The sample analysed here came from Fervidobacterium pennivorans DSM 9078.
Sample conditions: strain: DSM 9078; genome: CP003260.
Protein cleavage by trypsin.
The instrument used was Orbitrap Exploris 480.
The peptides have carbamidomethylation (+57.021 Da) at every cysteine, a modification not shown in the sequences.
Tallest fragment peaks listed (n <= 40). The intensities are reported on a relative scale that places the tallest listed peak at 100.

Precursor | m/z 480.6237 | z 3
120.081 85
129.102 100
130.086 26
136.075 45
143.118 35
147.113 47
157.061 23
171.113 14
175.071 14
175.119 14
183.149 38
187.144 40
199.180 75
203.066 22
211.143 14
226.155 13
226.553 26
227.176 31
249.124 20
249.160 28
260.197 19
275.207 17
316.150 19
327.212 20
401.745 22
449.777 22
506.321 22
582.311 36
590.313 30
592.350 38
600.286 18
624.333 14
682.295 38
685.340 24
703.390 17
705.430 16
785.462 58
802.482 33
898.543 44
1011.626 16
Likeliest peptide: SDLIIIAARPSVGK
Est. probability: 0.90
Modifications: none
Formula: C64H114N18O19
Precursor error: -1.0 ppm
Intensity explained: 32%
Bonds covered: 6 of 13
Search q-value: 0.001
Measured neutral mass: 1438.849 Da
Residues the ladder does not order: S1-D2, A7-G13
Annotation:
147.11  y1
785.46  y8
898.54  y9
449.78  y9 2+
1011.63  y10
506.32  y10 2+
203.07  b2
316.15  b3
129.10  y1-H2O
130.09  y1-NH3
175.07  a2